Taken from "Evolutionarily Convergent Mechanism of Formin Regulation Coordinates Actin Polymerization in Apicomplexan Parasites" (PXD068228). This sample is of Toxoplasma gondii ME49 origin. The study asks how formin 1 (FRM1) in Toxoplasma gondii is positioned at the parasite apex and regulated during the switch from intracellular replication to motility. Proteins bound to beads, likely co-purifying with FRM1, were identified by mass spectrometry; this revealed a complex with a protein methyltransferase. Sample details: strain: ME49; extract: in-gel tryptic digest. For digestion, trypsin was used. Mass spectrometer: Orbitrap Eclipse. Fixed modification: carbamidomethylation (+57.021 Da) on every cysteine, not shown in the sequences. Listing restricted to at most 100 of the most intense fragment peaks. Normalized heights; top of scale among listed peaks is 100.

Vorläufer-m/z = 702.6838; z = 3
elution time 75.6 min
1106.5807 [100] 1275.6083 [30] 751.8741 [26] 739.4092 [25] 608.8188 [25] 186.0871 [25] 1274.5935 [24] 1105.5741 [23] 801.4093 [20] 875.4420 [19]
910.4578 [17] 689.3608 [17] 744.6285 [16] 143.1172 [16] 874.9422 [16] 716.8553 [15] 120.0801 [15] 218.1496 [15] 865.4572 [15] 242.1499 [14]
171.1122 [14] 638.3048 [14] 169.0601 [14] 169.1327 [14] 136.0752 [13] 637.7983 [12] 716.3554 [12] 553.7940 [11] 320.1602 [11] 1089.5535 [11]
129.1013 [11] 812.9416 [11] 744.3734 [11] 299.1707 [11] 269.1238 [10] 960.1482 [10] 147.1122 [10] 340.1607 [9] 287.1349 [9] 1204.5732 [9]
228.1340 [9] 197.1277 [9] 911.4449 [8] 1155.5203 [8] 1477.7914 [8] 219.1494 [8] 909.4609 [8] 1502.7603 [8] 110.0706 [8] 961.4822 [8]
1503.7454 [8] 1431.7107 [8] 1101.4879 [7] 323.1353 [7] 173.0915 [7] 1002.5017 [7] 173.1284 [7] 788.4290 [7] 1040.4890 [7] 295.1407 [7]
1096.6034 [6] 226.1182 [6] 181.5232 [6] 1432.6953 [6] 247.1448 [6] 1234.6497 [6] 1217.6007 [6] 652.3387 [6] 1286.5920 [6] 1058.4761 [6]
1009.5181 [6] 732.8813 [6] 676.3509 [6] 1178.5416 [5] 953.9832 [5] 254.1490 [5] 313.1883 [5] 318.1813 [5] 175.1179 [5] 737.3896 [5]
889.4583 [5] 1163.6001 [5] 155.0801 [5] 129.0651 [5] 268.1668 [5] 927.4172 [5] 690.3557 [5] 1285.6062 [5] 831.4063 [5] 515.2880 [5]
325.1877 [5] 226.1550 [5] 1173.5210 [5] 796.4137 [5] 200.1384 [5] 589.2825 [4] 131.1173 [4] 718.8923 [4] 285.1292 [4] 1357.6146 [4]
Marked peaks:
- 147.11: y1
- 218.15: y2
- 865.46: y8
- 1089.55: y10
- 1204.57: y11
- 1275.61: y12
- 638.30: y12(2+)
- 1431.71: y14
- 716.36: y14(2+)
- 751.87: y15(2+)
- 801.41: y16(2+)
- 874.94: y17(2+)
- 910.46: y18(2+)
- 186.09: b2
- 287.13: b3
- 129.10: y1-H2O
- 200.14: y2-H2O
- 169.06: b2-NH3
- 269.12: b3-H2O
- 340.16: b4-H2O
- 228.13: VAG internal
- 299.17: AGVA internal
- 318.18: AFV internal
- 320.16: TAF internal
- 110.07: imm H
- 120.08: imm F
- 136.08: imm Y
- 716.86: y14(2+) iso1
- 875.44: y17(2+) iso1
Top candidate: GQTAFVAGVADSHGYGWAIAK (prob. 0.99)
Formula: C96H140N26O28
Theoretical neutral mass: 2105.0330 Da
Error: -1.6 ppm
Cleavages seen: 12 of 20
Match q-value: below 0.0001
From protein: Enoyl-acyl carrier reductase ENR (ENR, A0A125YZR0)